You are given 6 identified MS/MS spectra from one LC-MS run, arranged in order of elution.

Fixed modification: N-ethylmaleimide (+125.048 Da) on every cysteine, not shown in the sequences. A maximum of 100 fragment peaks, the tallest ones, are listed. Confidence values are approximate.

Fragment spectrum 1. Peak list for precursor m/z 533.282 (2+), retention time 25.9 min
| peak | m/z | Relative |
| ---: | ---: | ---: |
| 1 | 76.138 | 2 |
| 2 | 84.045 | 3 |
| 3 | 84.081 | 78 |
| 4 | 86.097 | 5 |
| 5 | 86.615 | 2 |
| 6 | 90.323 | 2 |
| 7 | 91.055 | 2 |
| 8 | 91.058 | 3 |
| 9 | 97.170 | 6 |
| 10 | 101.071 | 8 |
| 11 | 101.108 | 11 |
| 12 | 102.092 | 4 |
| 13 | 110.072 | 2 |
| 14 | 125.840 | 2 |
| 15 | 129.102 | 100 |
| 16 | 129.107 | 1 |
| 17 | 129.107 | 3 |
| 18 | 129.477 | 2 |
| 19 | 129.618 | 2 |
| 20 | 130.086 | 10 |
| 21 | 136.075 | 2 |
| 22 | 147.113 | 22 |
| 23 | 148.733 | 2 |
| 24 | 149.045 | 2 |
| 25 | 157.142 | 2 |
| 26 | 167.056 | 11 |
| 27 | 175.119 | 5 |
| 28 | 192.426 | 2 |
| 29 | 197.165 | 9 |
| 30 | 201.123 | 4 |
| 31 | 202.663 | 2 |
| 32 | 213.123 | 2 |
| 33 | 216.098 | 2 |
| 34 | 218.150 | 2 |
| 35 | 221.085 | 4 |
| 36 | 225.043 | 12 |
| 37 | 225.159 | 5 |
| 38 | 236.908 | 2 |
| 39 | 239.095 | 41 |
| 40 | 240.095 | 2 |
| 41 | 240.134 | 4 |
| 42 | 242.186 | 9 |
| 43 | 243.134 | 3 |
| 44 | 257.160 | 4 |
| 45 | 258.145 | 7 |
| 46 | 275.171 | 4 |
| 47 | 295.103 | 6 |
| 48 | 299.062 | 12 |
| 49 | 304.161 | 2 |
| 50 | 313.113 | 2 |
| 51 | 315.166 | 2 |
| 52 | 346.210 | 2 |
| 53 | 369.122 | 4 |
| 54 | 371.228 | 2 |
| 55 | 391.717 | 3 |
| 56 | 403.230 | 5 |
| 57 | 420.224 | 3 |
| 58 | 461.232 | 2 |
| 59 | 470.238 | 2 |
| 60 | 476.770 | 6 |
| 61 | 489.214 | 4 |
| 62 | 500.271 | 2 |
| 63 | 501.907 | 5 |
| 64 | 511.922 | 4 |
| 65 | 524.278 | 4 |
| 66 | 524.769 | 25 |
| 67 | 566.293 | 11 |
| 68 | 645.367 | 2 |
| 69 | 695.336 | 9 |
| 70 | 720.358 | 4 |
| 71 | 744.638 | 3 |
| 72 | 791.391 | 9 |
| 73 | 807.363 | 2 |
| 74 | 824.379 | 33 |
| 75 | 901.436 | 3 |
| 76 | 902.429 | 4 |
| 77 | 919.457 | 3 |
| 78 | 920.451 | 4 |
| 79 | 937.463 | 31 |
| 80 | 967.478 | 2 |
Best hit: KLEEYGAQK [very strong]
Modified residues: none
Theoretical neutral mass: 1064.5502 Da
Order not fixed by the main ion series: none
Peak annotations: y_1 +K 147.113 | y_2 +Q 275.171 | y_3 +A 346.210 | y_4 +G 403.230 | y_5 +Y 566.293 | y_6 +E 695.336 | y_7 +E 824.379 | y_8 +L 937.463 | b_2 +KL 242.186 | b_3 +E 371.228 | b_4 +E 500.271 | b_6 +YG 720.358 | b_7 +A 791.391 | b_8 +Q 919.457 | y_1-H2O 129.102 | y_1-NH3 130.086 | y_2-H2O 257.160 | y_2-NH3 258.145 | b_2-NH3 225.159 | b_8-H2O 901.436 | b_8-NH3 902.429 | a_1 101.108 | p-H2O++ 524.278 | p-NH3++ 524.769 | E-H2O immonium 84.045 | K-NH3 immonium 84.081 | L/I immonium 86.097 | Q immonium 101.071 | Y immonium 136.075

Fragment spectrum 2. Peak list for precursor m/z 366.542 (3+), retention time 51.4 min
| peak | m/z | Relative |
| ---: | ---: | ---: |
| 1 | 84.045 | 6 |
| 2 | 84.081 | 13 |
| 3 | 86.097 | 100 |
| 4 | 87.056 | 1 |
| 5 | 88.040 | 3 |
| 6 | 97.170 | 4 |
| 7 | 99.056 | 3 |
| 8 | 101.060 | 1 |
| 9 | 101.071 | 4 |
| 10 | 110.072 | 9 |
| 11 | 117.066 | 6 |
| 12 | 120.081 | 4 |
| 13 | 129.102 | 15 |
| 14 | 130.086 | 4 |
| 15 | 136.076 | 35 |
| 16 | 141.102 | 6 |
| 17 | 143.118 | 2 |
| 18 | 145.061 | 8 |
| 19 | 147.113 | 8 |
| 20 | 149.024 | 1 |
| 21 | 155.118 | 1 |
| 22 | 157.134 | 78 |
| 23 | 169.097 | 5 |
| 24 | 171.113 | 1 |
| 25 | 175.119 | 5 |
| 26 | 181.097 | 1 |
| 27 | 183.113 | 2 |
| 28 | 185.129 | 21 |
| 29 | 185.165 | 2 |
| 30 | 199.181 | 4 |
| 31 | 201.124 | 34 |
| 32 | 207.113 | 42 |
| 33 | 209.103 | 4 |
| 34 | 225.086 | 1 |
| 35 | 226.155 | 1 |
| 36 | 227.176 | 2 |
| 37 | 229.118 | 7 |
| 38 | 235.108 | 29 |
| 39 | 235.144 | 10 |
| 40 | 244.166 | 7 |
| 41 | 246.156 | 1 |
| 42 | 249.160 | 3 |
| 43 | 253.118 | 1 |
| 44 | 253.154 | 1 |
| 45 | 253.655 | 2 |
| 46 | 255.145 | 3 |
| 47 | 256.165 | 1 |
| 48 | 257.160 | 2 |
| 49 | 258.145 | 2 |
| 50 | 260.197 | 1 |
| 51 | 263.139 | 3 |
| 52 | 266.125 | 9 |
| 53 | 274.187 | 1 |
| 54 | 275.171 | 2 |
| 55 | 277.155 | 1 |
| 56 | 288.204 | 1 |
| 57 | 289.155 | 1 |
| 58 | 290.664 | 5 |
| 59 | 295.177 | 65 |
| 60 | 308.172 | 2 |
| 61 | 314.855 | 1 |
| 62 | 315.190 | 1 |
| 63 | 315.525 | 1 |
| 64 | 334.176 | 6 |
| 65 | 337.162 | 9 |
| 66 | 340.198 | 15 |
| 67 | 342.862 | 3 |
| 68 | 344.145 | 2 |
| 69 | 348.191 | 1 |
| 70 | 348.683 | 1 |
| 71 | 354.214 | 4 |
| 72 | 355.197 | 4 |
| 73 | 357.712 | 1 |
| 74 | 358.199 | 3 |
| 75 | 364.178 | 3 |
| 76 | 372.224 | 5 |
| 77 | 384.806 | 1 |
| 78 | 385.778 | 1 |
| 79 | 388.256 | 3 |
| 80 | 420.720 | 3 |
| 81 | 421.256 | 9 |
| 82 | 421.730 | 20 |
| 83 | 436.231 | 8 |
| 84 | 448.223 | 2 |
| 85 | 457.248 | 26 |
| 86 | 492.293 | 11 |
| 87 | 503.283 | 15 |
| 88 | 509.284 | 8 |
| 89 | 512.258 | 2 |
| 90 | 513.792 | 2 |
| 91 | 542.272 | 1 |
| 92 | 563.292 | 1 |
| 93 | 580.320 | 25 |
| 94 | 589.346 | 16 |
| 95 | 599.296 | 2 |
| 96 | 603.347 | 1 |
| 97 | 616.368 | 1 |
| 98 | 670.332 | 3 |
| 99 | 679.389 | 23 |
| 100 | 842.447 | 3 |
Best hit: ALAYVAHQPK [very strong]
Modified residues: none
Theoretical neutral mass: 1096.6029 Da
Order not fixed by the main ion series: none
Peak annotations: y_1 +K 147.113 | y_2 +P 244.166 | y_3 +Q 372.224 | y_4 +H 509.284 | y_4++ 255.145 | y_5 +A 580.320 | y_5++ 290.664 | y_6 +V 679.389 | y_6++ 340.198 | y_7 +Y 842.447 | y_7++ 421.730 | y_8++ +A 457.248 | y_9++ +L 513.792 | y_9+++ 342.862 | b_2 +AL 185.129 | b_3 +A 256.165 | y_1-H2O 129.102 | y_1-NH3 130.086 | y_2-H2O 226.155 | y_3-H2O 354.214 | y_3-NH3 355.197 | y_5-NH3 563.292 | a_2 157.134 | internal VA-CO 143.118 | internal VA 171.113 | internal AY-CO 207.113 | internal AH 209.103 | internal AY 235.108 | internal YV-CO 235.144 | internal YV 263.139 | internal HQ 266.125 | internal VAH 308.172 | internal AYV 334.176 | internal AHQ 337.162 | internal LAY 348.191 | internal VAHQ 436.231 | Q-NH3 immonium 84.045 | K-NH3 immonium 84.081 | L/I immonium 86.097 | Q immonium 101.071 | H immonium 110.072 | Y immonium 136.076

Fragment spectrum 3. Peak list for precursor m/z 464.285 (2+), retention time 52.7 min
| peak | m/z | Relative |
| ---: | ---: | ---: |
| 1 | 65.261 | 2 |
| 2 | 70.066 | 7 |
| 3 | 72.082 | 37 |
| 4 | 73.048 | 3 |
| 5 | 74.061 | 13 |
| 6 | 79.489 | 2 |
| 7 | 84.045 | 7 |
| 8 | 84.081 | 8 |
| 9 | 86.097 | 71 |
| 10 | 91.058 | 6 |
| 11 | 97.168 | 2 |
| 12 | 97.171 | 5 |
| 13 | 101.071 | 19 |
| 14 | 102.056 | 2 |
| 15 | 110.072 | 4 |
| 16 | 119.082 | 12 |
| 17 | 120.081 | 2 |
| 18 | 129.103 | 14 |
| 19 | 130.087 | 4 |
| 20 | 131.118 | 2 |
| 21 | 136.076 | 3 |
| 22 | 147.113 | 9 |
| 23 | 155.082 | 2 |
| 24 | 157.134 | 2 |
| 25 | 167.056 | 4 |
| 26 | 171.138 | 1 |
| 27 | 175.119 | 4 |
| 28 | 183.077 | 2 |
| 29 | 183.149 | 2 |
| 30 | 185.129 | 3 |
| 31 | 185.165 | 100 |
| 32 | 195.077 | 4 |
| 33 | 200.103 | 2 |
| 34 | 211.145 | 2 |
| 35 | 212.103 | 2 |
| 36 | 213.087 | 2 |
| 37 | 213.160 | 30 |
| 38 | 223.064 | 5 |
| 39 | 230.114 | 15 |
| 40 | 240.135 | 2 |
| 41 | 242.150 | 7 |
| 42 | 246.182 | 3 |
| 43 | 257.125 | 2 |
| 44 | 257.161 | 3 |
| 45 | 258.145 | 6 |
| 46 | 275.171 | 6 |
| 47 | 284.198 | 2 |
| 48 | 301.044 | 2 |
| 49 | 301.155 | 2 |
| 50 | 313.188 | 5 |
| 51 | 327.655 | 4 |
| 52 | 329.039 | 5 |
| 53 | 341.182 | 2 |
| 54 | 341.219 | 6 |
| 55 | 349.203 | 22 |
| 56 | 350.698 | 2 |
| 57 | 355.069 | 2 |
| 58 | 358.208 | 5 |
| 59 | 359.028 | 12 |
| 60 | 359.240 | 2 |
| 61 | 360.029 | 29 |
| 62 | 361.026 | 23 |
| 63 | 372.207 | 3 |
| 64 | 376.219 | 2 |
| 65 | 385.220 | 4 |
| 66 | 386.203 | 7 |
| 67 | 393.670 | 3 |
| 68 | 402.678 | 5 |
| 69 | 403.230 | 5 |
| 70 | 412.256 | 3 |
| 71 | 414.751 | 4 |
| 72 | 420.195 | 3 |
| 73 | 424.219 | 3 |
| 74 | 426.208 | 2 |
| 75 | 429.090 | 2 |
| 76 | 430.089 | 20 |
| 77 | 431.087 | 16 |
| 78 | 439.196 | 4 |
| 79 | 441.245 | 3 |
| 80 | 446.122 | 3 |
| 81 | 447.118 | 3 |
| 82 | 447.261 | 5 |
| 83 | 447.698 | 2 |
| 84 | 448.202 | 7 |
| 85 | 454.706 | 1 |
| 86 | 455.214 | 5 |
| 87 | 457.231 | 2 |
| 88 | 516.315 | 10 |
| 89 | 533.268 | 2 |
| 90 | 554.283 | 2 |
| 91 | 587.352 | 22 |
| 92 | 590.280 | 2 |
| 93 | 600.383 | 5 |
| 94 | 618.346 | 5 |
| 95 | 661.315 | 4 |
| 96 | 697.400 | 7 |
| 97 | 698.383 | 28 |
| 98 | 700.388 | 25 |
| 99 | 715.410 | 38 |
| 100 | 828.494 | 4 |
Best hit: VIQALQQK [very strong]
Modified residues: none
Theoretical neutral mass: 926.5549 Da
Order not fixed by the main ion series: none
Peak annotations: y_1 +K 147.113 | y_2 +Q 275.171 | y_3 +Q 403.230 | y_4 +L 516.315 | y_5 +A 587.352 | y_6 +Q 715.410 | y_6++ 358.208 | y_7 +I 828.494 | y_7++ 414.751 | b_2 +VI 213.160 | b_3 +Q 341.219 | b_4 +A 412.256 | y_1-H2O 129.103 | y_1-NH3 130.087 | y_2-H2O 257.161 | y_2-NH3 258.145 | y_3-H2O 385.220 | y_3-NH3 386.203 | y_6-NH3 698.383 | a_2 185.165 | internal AL-CO 157.134 | internal AL 185.129 | internal QA 200.103 | internal IQ 242.150 | internal QQ 257.125 | internal IQA 313.188 | internal QALQ 441.245 | V immonium 72.082 | Q-NH3 immonium 84.045 | K-NH3 immonium 84.081 | L/I immonium 86.097 | Q immonium 101.071
Probably mixed in: KESSSAAIEITQK/3 at m/z 464.58, with y_3 376.219 | b_6 590.280 | y_5 618.346 | b_7 661.315

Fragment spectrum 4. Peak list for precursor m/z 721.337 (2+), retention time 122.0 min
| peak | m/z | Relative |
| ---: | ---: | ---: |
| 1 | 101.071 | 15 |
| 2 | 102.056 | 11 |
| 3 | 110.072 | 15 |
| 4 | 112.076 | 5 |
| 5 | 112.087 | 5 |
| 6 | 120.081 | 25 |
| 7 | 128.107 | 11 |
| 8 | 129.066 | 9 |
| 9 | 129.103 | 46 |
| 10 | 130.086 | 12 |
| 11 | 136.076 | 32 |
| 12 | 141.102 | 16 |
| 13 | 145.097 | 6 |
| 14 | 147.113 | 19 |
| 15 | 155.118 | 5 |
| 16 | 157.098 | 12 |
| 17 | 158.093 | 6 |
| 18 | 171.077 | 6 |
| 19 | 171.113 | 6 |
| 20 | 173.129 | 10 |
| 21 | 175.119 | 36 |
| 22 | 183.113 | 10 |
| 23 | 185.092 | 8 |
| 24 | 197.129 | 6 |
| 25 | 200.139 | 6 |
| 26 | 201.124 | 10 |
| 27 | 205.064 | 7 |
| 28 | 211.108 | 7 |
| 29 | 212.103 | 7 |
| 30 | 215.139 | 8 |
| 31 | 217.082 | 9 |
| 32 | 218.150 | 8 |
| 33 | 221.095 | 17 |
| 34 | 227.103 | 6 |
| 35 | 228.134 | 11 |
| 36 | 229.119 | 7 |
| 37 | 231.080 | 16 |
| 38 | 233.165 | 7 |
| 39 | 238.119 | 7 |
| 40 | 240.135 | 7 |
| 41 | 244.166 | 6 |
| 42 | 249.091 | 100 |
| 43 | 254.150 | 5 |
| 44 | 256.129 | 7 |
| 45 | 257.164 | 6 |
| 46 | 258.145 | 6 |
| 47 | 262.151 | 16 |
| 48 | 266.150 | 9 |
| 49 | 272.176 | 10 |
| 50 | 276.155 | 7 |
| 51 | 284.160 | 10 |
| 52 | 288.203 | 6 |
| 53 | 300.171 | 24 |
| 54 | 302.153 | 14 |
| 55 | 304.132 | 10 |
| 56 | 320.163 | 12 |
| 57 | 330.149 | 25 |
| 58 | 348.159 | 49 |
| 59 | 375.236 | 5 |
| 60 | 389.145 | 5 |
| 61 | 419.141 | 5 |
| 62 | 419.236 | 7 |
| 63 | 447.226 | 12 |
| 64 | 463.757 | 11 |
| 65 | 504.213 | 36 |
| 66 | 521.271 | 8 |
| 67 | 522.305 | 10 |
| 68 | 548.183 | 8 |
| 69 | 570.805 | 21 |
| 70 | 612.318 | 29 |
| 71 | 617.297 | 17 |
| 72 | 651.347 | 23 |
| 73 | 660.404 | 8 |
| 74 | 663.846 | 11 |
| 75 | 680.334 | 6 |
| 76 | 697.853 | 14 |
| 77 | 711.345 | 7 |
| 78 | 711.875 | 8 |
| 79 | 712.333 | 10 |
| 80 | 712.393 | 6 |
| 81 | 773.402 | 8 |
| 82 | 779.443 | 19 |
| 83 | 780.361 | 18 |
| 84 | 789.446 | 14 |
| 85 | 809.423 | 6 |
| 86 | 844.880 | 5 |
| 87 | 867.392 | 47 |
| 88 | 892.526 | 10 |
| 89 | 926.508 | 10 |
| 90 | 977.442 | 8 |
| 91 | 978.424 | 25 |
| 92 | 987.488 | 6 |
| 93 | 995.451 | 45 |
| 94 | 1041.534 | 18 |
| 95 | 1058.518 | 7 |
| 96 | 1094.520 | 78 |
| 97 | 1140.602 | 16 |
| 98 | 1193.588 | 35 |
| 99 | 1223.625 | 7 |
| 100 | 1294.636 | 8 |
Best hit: M(ox)TVVQSYICEK [very strong]
Modified residues: oxidation on M1
Theoretical neutral mass: 1440.6629 Da
Order not fixed by the main ion series: none
Peak annotations: y_1 +K 147.113 | y_2 +E 276.155 | y_3 +C 504.213 | y_4 +I 617.297 | y_5 +Y 780.361 | y_6 +S 867.392 | y_7 +Q 995.451 | y_8 +V 1094.520 | y_9 +V 1193.588 | y_10 +T 1294.636 | b_2 +M(ox)T 249.091 | b_3 +V 348.159 | b_4 +V 447.226 | y_1-H2O 129.103 | y_1-NH3 130.086 | y_2-H2O 258.145 | y_7-H2O 977.442 | y_7-NH3 978.424 | b_2-CH4SO 185.092 | b_2-H2O 231.080 | b_3-CH4SO 284.160 | b_3-H2O 330.149 | a_2 221.095 | a_3 320.163 | p-H2O++ 712.333 | internal TV-CO 173.129 | internal TV-H2O 183.113 | internal VQ-CO 200.139 | internal TV 201.124 | internal VQ 228.134 | Q immonium 101.071 | E immonium 102.056 | Y immonium 136.076

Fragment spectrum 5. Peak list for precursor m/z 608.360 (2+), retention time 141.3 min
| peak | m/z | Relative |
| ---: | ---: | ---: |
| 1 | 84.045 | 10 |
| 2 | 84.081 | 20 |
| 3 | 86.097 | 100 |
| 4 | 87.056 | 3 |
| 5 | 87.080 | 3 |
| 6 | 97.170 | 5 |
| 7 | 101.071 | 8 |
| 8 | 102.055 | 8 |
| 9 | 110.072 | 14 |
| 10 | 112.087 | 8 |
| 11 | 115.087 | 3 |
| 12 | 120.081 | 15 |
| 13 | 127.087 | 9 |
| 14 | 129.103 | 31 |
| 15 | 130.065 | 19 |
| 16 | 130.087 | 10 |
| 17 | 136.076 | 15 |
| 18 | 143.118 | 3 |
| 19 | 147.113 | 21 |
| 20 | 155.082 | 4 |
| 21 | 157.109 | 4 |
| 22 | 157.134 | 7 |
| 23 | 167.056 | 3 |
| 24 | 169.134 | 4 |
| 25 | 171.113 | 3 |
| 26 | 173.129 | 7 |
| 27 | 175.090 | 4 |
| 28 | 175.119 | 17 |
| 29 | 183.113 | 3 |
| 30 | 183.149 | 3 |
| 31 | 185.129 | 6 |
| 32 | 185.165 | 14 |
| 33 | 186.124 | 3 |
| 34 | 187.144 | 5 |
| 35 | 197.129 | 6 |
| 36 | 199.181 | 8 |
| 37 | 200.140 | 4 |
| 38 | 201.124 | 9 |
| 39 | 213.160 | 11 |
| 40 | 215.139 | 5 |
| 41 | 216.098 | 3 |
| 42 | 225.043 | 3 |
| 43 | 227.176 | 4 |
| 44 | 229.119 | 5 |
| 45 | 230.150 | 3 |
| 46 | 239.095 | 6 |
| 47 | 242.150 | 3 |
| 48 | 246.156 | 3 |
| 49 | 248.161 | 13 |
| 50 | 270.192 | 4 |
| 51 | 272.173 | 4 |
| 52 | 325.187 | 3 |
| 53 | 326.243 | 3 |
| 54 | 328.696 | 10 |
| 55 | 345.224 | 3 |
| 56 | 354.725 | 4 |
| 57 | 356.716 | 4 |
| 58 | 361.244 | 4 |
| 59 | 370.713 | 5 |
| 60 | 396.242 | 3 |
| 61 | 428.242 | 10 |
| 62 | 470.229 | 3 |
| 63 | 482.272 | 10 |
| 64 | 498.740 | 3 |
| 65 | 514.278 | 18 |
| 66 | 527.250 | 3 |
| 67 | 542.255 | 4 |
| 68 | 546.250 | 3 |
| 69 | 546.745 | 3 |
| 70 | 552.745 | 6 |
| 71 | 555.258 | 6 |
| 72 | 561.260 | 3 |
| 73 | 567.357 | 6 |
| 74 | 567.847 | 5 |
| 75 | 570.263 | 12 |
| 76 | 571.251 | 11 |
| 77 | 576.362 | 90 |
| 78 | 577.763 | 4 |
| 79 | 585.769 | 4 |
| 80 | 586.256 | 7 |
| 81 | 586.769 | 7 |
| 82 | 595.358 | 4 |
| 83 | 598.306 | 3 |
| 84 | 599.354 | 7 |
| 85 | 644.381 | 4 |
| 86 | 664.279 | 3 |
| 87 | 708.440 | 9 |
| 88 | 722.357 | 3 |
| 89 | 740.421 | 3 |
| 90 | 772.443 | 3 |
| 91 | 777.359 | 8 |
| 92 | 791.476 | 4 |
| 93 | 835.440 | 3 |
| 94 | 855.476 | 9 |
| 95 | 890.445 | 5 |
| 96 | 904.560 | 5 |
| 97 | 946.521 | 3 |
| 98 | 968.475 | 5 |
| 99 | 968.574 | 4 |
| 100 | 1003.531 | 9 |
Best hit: RIPDILM(ox)LTK [very strong]
Modified residues: oxidation on M7
Theoretical neutral mass: 1214.7057 Da
Order not fixed by the main ion series: R1-I2, P3-D4
Peak annotations: y_1 +K 147.113 | y_2 +T 248.161 | y_3 +L 361.244 | y_8 946.521 | b_2 +RI 270.192 | b_4 +PD 482.272 | b_5 +I 595.358 | b_6 +L 708.440 | b_6++ 354.725 | b_7 +M(ox) 855.476 | b_7++ 428.242 | y_1-H2O 129.103 | y_1-NH3 130.087 | y_2-H2O 230.150 | b_7-CH4SO 791.476 | b_8-CH4SO 904.560 | p-CH4SO++ 576.362 | p-H2O++ 599.354 | K-NH3 immonium 84.081 | L/I immonium 86.097 | R-NH3 immonium 112.087

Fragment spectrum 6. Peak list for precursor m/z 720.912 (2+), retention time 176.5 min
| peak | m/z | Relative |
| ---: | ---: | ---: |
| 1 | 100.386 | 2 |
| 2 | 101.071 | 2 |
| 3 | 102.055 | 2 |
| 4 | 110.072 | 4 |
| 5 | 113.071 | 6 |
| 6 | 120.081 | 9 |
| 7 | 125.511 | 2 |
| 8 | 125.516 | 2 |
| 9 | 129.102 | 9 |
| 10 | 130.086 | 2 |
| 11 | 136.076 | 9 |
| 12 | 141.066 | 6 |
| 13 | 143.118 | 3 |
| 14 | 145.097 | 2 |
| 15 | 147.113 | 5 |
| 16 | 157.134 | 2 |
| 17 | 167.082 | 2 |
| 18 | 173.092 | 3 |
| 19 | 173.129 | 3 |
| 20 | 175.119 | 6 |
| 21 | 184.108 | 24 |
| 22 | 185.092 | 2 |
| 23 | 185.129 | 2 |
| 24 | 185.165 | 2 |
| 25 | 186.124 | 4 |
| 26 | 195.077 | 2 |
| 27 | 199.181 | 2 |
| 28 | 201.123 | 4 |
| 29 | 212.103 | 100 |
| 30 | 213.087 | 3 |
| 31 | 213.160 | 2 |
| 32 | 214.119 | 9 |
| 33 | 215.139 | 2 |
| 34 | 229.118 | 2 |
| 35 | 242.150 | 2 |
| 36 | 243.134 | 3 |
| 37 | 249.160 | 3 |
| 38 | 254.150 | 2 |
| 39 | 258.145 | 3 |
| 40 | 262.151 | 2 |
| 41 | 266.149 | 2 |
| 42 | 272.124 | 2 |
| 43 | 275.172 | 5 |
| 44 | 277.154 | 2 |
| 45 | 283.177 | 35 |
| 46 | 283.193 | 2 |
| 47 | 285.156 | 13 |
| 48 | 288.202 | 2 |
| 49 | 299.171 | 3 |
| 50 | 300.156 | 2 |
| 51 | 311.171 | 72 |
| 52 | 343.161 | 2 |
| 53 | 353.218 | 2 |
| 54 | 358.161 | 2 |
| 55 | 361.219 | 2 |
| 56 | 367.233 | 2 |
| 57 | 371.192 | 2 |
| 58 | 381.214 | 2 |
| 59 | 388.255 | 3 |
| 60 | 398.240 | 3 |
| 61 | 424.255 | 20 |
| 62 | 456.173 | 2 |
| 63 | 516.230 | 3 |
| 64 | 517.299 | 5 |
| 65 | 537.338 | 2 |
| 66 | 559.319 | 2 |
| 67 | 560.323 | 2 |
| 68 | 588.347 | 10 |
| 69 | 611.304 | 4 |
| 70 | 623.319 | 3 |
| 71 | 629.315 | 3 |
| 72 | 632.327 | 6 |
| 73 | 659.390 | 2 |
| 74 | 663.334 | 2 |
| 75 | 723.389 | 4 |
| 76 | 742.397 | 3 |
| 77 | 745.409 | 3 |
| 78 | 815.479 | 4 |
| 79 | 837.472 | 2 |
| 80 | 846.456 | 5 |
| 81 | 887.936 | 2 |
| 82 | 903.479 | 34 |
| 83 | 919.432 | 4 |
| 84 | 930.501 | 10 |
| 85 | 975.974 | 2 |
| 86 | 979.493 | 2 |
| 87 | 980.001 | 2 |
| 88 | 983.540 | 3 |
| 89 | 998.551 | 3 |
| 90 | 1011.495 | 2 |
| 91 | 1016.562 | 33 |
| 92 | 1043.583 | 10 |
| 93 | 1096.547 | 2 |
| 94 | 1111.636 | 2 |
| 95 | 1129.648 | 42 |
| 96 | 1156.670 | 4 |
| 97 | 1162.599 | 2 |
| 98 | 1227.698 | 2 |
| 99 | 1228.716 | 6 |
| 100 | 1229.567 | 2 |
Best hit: VNALLDNIGGIVSR [strong]
Modified residues: none
Theoretical neutral mass: 1439.8096 Da
Order not fixed by the main ion series: V1-N2, N7-I8, G9-I11
Peak annotations: y_1 +R 175.119 | y_2 +S 262.151 | y_3 +V 361.219 | y_6 +GGI 588.347 | y_8 +NI 815.479 | y_9 +D 930.501 | y_10 +L 1043.583 | y_11 +L 1156.670 | y_12 +A 1227.698 | b_2 +VN 214.119 | b_3 +A 285.156 | b_4 +L 398.240 | b_4-NH3 381.214 | a_2 186.124

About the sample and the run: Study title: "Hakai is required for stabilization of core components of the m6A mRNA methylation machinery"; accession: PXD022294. The sample under study is from Drosophila melanogaster. The protein sample was treated with trypsin for digestion. The peptide ions were fragmented by HCD; the mass spectrometer was Q Exactive Plus.